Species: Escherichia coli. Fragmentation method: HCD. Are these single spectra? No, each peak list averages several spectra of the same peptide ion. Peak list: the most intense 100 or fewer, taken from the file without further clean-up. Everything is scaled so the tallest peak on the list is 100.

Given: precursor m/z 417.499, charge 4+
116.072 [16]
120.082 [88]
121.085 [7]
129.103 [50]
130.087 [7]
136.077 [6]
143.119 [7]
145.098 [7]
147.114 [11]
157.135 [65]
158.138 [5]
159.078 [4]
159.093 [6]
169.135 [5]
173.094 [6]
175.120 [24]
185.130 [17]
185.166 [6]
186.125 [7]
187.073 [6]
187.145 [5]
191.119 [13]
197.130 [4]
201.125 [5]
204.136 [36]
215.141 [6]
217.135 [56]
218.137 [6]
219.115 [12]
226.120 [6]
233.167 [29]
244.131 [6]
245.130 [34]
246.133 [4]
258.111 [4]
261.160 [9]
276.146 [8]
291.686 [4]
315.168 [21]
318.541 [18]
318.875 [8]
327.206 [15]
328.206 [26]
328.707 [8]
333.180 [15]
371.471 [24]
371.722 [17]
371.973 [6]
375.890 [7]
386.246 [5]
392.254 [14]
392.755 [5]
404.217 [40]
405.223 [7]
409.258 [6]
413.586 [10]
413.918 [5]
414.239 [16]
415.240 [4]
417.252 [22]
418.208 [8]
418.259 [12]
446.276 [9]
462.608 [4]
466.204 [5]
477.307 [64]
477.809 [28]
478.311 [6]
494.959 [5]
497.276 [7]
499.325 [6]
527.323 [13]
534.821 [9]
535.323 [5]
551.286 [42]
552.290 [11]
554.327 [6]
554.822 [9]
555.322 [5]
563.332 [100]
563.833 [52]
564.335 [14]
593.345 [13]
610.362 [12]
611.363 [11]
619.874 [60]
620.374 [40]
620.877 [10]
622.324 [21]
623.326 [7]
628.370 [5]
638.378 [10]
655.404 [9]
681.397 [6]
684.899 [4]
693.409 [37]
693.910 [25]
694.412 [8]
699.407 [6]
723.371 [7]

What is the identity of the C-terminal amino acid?
R, arginine.

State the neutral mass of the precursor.
Evaluating 4 × (m/z − 1.00728) gives 1665.967 Da.

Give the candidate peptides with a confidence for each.
  ALPFIGDGLKPVQRR: 0.99

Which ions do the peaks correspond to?
175.120 y1, 655.404 y5, 328.206 y5 2+, 392.254 y6 2+, 477.307 y8 2+, 318.541 y8 3+, 534.821 y9 2+, 563.332 y10 2+, 375.890 y10 3+, 619.874 y11 2+, 413.586 y11 3+, 693.409 y12 2+, 462.608 y12 3+, 494.959 y13 3+, 371.471 y13 4+, 185.130 b2, 638.378 y5-NH3, 554.327 y10-H2O 2+, 554.822 y10-NH3 2+, 684.899 y12-NH3 2+, 157.135 a2, 169.135 int PV-CO, 197.130 int PV, 217.135 int PF-CO, 233.167 int FI-CO, 245.130 int PF, 261.160 int FI, 414.239 int DGLK, 415.240 int PFIG, 120.082 immonium F, 121.085 immonium F 13C, 158.138 a2 13C, 218.137 int PF-CO 13C, 246.133 int PF 13C, 318.875 y8 3+ 13C, 328.707 y5 2+ 13C, 371.722 y13 4+ 13C, 371.973 y13 4+ 13C2, 392.755 y6 2+ 13C, 413.918 y11 3+ 13C, 477.809 y8 2+ 13C, 478.311 y8 2+ 13C2, 535.323 y9 2+ 13C, 555.322 y10-NH3 2+ 13C, 563.833 y10 2+ 13C, 564.335 y10 2+ 13C2, 620.374 y11 2+ 13C, 620.877 y11 2+ 13C2, 693.910 y12 2+ 13C, 694.412 y12 2+ 13C2